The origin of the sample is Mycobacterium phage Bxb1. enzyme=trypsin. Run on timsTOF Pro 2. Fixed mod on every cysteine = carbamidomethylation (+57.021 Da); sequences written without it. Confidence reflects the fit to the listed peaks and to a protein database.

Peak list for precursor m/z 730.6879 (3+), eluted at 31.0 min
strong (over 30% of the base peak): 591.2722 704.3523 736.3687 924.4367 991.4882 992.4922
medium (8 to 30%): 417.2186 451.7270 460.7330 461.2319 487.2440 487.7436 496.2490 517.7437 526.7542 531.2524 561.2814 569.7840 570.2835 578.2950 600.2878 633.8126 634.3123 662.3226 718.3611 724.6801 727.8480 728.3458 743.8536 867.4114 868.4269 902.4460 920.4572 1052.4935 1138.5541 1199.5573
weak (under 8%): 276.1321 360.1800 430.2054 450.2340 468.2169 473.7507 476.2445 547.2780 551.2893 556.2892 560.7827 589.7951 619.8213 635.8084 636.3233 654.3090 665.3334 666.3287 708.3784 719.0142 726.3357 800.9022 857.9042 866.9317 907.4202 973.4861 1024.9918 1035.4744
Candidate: AALHGTNAPSAFQGYLDQSNK
Estimated confidence: 99%
Calculated monoisotopic mass: 2189.0501 Da
Mass error: -3.8 ppm
Intensity explained: 85%
Residues whose order the peaks leave open: A1-T6, Q18-K21
Labelled peaks: 476.2445 = y4; 591.2722 = y5; 704.3523 = y6; 867.4114 = y7; 924.4367 = y8; 1052.4935 = y9; 526.7542 = y9++; 1199.5573 = y10; 600.2878 = y10++; 635.8084 = y11++; 727.8480 = y13++; 551.2893 = b6; 665.3334 = b7; 736.3687 = b8; 417.2186 = b9++; 920.4572 = b10; 460.7330 = b10++; 991.4882 = b11; 496.2490 = b11++; 1138.5541 = b12; 569.7840 = b12++; 633.8126 = b13++; 662.3226 = b14++; 743.8536 = b15++; 857.9042 = b17++; 907.4202 = y8-NH3; 1035.4744 = y9-NH3; 517.7437 = y9-H2O++; 718.3611 = b8-H2O; 360.1800 = b8-NH3++; 902.4460 = b10-H2O; 451.7270 = b10-H2O++; 973.4861 = b11-H2O; 487.2440 = b11-H2O++; 487.7436 = b11-NH3++; 560.7827 = b12-H2O++; 708.3784 = a8; 724.6801 = precursor-H2O+++; 276.1321 = internal FQ; 531.2524 = internal PSAFQ; 634.3123 = b13++ 13C; 728.3458 = y13++ 13C; 992.4922 = b11 13C